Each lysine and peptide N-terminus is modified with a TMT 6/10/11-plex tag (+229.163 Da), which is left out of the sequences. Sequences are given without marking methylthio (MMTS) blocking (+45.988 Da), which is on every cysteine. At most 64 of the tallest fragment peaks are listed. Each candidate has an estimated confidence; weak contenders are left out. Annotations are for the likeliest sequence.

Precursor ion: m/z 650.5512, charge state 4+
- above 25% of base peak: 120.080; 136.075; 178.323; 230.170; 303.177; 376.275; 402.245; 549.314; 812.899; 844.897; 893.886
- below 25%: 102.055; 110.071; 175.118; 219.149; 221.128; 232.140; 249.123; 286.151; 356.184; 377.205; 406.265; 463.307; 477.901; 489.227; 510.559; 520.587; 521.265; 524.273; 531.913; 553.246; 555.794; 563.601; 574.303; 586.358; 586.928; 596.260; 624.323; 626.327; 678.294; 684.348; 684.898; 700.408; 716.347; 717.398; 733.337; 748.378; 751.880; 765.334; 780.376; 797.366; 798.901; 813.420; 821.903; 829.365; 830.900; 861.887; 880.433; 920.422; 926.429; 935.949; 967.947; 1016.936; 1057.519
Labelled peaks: 102.055 (Imm-E) | 110.071 (Imm-H) | 120.080 (Imm-F) | 136.075 (Imm-Y) | 175.118 (y1) | 221.128 (internal-TF-CO) | 230.170 (tag ion) | 232.140 (y2) | 249.123 (internal-TF) | 286.151 (y3-NH3) | 303.177 (y3) | 377.205 (b1) | 402.245 (y4) | 510.559 (b10+++) | 524.273 (b2) | 549.314 (y5) | 553.246 (b12+++) | 555.794 (b7++) | 596.260 (b13+++) | 624.323 (b8++) | 716.347 (b10-H3PO4++) | 765.334 (b10++) | 780.376 (b12-H3PO4++) | 813.420 (y7) | 829.365 (b12++) | 844.897 (b13-H3PO4++) | 893.886 (b13++) | 926.429 (b14-H3PO4++) | 1016.936 (b15-H2O++)
Top candidate: M[+15.9949]FISETRHS[+79.9663]DAGEYTFVAGR (85%); alternatively M[+15.9949]FIS[+79.9663]ETRHSDAGEYTFVAGR (10%)
The fragments leave the site open.
Modified residues: oxidation on M1 and phosphorylation on S9
Monoisotopic mass: 2598.1777 Da
Intensity explained: 61%
Cleavages seen: 12 of 19
Precursor neutral mass: 2598.176 Da
Order not shown by the fragments: I3-R7, S9-D10, A11-G12, Y14-T15

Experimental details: Sample organism: Mus musculus. The sample: strain: C57BL/6J; material: quadriceps muscle; extract: TiO2 phosphopeptide enrichment (acetyl-lysine flow-through); sex: female; mixed groups: young, aged, aged + Corylin, pooled reference. enzyme=trypsin. The experiment used Orbitrap Fusion Lumos as its mass spectrometer.